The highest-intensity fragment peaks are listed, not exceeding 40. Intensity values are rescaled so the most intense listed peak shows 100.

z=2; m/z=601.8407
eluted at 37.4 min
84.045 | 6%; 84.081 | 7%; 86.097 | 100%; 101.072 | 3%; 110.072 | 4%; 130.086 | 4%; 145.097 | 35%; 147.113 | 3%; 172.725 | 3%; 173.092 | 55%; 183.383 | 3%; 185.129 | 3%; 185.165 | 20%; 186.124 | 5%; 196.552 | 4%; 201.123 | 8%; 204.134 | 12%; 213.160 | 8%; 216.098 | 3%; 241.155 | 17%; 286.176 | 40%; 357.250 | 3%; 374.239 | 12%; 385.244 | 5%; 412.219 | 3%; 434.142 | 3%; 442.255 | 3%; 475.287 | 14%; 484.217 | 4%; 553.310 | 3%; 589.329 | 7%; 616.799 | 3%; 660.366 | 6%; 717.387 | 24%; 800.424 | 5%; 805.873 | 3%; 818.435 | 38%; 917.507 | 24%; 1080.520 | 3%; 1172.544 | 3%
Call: TAIVTGANTGIGK (near certain, 99%)
Modifications: none
Elemental formula: C51H91N15O18
Calculated monoisotopic mass: 1201.6667 Da
Mass error: +0.2 ppm
Bond coverage: 10 of 12
Observed mass: 1201.667 Da
Matched peaks:
84.045 | 6% "unassigned"; 84.081 | 7% "imm. K-17"; 86.097 | 100% "imm. L/I"; 101.072 | 3% "unassigned"; 110.072 | 4% "unassigned"; 130.086 | 4% "y1-17"; 145.097 | 35% "a2"; 147.113 | 3% "y1"; 172.725 | 3% "unassigned"; 173.092 | 55% "b2"; 183.383 | 3% "unassigned"; 185.129 | 3% "internal AI"; 185.165 | 20% "internal IV-28"; 186.124 | 5% "y2-18"; 196.552 | 4% "unassigned"; 201.123 | 8% "internal VT"; 204.134 | 12% "y2"; 213.160 | 8% "internal IV"; 216.098 | 3% "internal NT"; 241.155 | 17% "unassigned"; 286.176 | 40% "b3"; 357.250 | 3% "a4"; 374.239 | 12% "y4"; 385.244 | 5% "b4"; 412.219 | 3% "unassigned"; 434.142 | 3% "unassigned"; 442.255 | 3% "unassigned"; 475.287 | 14% "y5"; 484.217 | 4% "unassigned"; 553.310 | 3% "unassigned"; 589.329 | 7% "y6"; 616.799 | 3% "unassigned"; 660.366 | 6% "y7"; 717.387 | 24% "y8"; 800.424 | 5% "y9-18"; 805.873 | 3% "unassigned"; 818.435 | 38% "y9"; 917.507 | 24% "y10"; 1080.520 | 3% "unassigned"; 1172.544 | 3% "unassigned"

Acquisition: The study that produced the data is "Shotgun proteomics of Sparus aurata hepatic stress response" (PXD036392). The sample derives from Sparus aurata. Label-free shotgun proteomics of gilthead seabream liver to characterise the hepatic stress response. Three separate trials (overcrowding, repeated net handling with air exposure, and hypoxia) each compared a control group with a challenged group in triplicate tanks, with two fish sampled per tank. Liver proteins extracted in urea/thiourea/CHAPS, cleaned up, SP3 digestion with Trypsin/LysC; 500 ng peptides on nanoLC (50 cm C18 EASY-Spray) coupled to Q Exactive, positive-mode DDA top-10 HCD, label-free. Sample details: material: liver; trial: hypoxia; time: 48 h. Enzyme used for proteolysis: trypsin. The measurements were made on Q Exactive.